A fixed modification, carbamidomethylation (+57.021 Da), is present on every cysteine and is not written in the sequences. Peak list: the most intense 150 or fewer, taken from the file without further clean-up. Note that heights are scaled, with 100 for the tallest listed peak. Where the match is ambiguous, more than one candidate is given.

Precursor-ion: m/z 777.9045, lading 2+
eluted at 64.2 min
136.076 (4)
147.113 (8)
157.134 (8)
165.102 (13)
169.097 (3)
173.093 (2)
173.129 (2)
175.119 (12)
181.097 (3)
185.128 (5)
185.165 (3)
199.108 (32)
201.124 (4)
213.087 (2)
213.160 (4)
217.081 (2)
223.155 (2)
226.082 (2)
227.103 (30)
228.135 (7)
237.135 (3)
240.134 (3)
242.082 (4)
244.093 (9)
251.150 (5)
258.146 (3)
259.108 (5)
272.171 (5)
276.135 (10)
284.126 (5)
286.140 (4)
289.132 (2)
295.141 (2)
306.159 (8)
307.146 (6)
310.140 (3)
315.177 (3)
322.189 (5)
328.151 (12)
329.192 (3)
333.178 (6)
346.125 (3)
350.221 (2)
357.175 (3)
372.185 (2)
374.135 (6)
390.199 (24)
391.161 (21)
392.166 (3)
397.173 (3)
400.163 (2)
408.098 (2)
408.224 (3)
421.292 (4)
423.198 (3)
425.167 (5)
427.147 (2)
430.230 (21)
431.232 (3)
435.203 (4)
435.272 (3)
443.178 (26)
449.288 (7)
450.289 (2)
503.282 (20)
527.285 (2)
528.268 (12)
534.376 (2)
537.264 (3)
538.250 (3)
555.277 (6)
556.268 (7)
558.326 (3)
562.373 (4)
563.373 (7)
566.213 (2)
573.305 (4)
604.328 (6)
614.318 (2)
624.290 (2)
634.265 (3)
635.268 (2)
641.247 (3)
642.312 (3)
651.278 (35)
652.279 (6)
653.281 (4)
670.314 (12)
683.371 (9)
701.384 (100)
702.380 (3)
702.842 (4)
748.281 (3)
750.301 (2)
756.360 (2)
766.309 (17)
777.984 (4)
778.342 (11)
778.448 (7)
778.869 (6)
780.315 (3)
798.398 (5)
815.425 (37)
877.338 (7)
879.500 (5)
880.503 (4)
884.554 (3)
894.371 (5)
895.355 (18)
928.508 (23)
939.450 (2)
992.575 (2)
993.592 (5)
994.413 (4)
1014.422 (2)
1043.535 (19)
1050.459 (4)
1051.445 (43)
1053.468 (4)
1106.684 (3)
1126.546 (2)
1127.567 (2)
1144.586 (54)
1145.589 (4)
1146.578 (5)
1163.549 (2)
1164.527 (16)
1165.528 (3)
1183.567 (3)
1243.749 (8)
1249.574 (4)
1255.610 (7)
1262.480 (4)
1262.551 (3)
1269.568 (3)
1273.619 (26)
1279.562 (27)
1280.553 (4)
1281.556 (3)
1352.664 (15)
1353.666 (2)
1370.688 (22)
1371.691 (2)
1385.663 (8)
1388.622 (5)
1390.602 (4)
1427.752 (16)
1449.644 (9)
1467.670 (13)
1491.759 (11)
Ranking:
1. IAPETDLNPTLGGEK	secure
Molecular formula: C67H111N17O25
Share of listed intensity explained: 40%
Source protein: Uncharacterized protein (g.28072, A0A1B6F1R4)
Neutral mass: 1553.794 Da
Explained peaks: y1+ at 147.11, a2+ at 157.13, b2+ at 185.13, GGE-H2O internal at 226.08, LGG internal at 228.14, GGE internal at 244.09, y2-H2O+ at 258.15, PET-H2O internal at 310.14, PET internal at 328.15, y3+ at 333.18, ETD internal at 346.13, LGGE internal at 357.18, y4-H2O+ at 372.19, y4+ at 390.20, PETD internal at 443.18, y5+ at 503.28, PTLGGE internal at 555.28, y6+ at 604.33, y7-H2O+ at 683.37, y7+ at 701.38, y8-NH3+ at 798.40, y8+ at 815.43, y9+ at 928.51, y10+ at 1043.54, y11-NH3+ at 1127.57, y11+ at 1144.59, y11+ M+1 at 1145.59, y12-H2O+ at 1255.61, y12+ at 1273.62, y13-H2O+ at 1352.66, y13-H2O+ M+1 at 1353.67, y13+ at 1370.69, y13+ M+1 at 1371.69

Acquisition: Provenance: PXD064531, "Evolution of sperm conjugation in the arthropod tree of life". Recorded for this sample: organism: Cuerna striata; material: spermatostyles (pooled from several males); extract: SDS-PAGE gel slice, in-gel tryptic digest; fraction: gel slice 3. Proteins were cut into peptides with trypsin. Instrument: Orbitrap Fusion Lumos.